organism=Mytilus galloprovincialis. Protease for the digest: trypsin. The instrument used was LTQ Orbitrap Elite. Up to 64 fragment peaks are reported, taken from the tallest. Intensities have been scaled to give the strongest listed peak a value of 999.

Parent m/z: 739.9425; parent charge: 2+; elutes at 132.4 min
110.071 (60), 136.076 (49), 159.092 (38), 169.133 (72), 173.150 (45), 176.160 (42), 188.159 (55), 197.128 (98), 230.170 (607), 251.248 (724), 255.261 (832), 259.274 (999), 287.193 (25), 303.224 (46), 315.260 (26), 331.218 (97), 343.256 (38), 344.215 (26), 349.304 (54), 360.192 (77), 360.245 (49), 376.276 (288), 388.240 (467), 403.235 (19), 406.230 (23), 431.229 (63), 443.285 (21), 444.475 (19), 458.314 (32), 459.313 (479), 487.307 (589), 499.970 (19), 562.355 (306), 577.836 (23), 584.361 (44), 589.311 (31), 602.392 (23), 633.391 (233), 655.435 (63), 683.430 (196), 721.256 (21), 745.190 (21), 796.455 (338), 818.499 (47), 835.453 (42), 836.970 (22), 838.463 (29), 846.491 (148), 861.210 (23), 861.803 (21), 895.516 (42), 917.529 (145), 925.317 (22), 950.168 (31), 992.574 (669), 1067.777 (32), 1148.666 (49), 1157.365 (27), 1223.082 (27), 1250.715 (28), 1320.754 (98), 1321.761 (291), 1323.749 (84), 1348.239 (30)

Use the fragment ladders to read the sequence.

Neutral precursor mass: 1477.870 Da, from m/z 739.9425 at charge 2+.

y series, read from the C-terminus, beginning at water plus a proton (19.018):
y1 376.276: +357.258 = K(+229.16)
y2 562.355: +186.079 = W
y3 633.391: +71.036 = A
y4 796.455: +163.064 = Y
y5 895.516: +99.061 = V
y6 992.574: +97.058 = P
y? 1148.666: +156.092 = a gap that could be R, or G + V
End of the y ladder to MH+: 330.21 = T with the terminal +229.16

Series: b; read from: N-terminus; start: a proton (1.007):
b1 331.218: +330.211 = T with the terminal +229.16
b2 388.240: +57.022 = G
b3 487.307: +99.067 = V
b4 584.361: +97.054 = P
b5 683.430: +99.069 = V
b6 846.491: +163.061 = Y
b7 917.529: +71.038 = A
From: last b ion; to: whole peptide (MH+ - H2O); difference: 543.34 = a gap that could be K(+229.16) + W

Spectrum assigned to [TMT6plex]-TGVPVYAWK[TMT6plex] (calc. 1477.870 Da).

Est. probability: 99%
Marked peaks: imm. Y (136.08), imm. W (159.09), internal-VP-CO (169.13), internal-VP (197.13), intact tag (230.17), a1 (303.22), b1 (331.22), internal-PVY (360.19), a2 (360.25), y1 (376.28), b2 (388.24), internal-PVYA (431.23), a3 (459.31), b3 (487.31), y2 (562.36), b4 (584.36), y3 (633.39), a5 (655.44), b5 (683.43), y4 (796.46), a6 (818.50), b6 (846.49), y5 (895.52), b7 (917.53), y6 (992.57), y8 (1148.67)